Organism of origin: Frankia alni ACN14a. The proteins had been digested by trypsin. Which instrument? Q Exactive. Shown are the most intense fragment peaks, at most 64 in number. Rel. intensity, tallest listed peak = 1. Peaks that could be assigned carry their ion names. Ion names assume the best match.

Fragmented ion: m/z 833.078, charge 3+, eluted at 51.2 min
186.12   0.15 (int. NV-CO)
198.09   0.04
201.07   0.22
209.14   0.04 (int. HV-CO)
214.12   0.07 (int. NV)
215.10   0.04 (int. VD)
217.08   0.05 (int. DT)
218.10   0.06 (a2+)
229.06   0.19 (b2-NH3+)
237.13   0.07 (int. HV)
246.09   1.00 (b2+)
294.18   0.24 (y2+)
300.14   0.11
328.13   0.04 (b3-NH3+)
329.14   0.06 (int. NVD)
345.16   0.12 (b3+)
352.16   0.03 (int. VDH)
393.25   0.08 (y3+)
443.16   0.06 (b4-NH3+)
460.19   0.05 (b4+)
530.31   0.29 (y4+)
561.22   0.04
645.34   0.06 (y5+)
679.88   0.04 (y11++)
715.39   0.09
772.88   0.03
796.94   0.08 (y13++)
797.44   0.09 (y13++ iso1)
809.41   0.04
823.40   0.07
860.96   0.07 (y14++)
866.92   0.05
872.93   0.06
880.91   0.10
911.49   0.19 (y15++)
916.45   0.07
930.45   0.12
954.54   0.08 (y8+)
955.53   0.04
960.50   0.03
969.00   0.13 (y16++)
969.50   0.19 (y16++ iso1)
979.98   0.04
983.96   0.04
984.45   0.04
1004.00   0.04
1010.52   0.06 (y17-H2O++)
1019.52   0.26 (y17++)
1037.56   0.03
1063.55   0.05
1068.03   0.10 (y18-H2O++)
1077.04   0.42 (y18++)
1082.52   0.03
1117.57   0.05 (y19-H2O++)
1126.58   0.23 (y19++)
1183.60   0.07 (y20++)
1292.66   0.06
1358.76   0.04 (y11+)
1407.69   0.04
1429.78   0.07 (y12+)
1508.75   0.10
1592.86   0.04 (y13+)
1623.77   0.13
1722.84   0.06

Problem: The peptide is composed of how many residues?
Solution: The peptide has 21 residues.

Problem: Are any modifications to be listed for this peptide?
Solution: The answer is no.

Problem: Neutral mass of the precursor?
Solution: The m/z less the proton mass (1.00728), all multiplied by 3, is 2496.212 Da.

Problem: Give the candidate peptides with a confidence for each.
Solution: MNVDTDTQYAFTRPIVDHVFK
Certainty: firm

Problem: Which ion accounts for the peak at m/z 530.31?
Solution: That peak, m/z 530.31, is y4+: the last 4 residues (HVFK), charge 1+.

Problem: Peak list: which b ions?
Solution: b2, b3 and b4.

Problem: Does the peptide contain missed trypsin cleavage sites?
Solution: None were missed.